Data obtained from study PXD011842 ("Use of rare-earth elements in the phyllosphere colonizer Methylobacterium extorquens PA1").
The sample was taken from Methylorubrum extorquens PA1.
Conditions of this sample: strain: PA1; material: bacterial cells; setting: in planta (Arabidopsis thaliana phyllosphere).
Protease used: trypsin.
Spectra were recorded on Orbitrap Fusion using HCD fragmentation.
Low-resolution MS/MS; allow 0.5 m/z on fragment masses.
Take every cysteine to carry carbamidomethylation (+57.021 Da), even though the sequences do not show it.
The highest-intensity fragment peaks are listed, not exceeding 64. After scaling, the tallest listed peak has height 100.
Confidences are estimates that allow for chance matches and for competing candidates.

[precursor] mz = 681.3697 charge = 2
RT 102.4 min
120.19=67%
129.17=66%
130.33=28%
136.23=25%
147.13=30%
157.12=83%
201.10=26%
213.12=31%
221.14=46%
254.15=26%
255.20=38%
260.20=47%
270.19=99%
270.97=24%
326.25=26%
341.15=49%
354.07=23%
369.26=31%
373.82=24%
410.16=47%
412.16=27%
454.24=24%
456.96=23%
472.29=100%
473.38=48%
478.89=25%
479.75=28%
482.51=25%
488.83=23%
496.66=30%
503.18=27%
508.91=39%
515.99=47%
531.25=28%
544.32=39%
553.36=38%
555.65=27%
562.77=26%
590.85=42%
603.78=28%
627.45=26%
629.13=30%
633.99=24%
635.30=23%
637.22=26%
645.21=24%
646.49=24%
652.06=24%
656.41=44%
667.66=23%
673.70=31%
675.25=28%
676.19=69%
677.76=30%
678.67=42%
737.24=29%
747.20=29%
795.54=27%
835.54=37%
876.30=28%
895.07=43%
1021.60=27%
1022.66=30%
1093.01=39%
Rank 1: (+43.01)-LLASVEAYPDLK (highly likely)
Mods: carbamylation on the N-terminus; Chemical formula: C62H100N14O20; Theoretical neutral mass: 1360.7238 Da; Precursor mass error: +0.7 ppm; Explained intensity: 29%; Bond coverage: 9 of 11; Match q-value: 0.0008; Precursor neutral mass: 1360.725 Da; Order not fixed by the main ion series: S4-V5, P9-D10
Fragment ions:
mz,ion
472.29,y4
270.19,b2
157.12,b1
129.17,a1
341.15,b3
260.20,y2
656.41,b6
835.54,y7
147.13,y1
1021.60,y9
136.23,immonium Y
454.24,y4-H2O
635.30,y5